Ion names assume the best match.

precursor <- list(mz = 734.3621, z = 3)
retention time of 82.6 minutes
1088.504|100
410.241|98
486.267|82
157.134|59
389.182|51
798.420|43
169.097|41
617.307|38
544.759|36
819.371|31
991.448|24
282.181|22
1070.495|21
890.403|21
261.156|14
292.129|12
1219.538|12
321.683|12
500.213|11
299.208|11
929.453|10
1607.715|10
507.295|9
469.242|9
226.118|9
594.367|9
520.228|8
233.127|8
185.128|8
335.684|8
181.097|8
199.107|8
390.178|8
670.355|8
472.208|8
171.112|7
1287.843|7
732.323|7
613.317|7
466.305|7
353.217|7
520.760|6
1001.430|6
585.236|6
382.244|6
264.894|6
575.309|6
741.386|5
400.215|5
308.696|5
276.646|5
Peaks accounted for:
a2 157.134
int PA 169.097
int PT-CO 171.112
int PT-H2O 181.097
b2 185.128
int PT 199.107
int QP 226.118
y2 261.156
b3 282.181
int YQ 292.129
b4 353.217
int QPY 389.182
int PAIQ 410.241
b5 466.305
y4-NH3 469.242
int PTASD 472.208
y4 486.267
int PAIQP 507.295
y10^2 544.759
b6 594.367
y5 617.307
int PAIQPY 670.355
y6 732.323
y7 819.371
y8 890.403
y9 991.448
y10-H2O 1070.495
y10 1088.504
y11 1219.538
y14 1607.715
Peptide call: AIPAIQPYQMPTASDMPQNK, 0.99
Formula: C96H153N25O30S2
Monoisotopic mass: 2200.0657 Da
Share of listed intensity explained: 80%
Bonds covered: 14 of 19
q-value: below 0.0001
Neutral mass: 2200.064 Da
Residues the ladder does not order: A1-I2, P7-Q9, P17-Q18, N19-K20

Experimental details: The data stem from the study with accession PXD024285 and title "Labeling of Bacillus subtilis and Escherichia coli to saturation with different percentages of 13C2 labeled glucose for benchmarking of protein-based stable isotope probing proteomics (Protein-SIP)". Species listed for the study: Escherichia coli and Bacillus subtilis subsp. subtilis 6051-HGW. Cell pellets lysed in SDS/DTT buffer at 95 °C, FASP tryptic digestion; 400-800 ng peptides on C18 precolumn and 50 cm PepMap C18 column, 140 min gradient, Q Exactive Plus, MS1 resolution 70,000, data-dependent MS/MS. Conditions of this sample: strain: ATCC 6051; material: cells; medium: Bacillus minimal medium with glucose; treatment: glucose-2-13C labeling; dose: 0% 13C2 glucose (natural abundance). The digesting enzyme was trypsin. Fragmentation was carried out by HCD, with Q Exactive Plus as the instrument.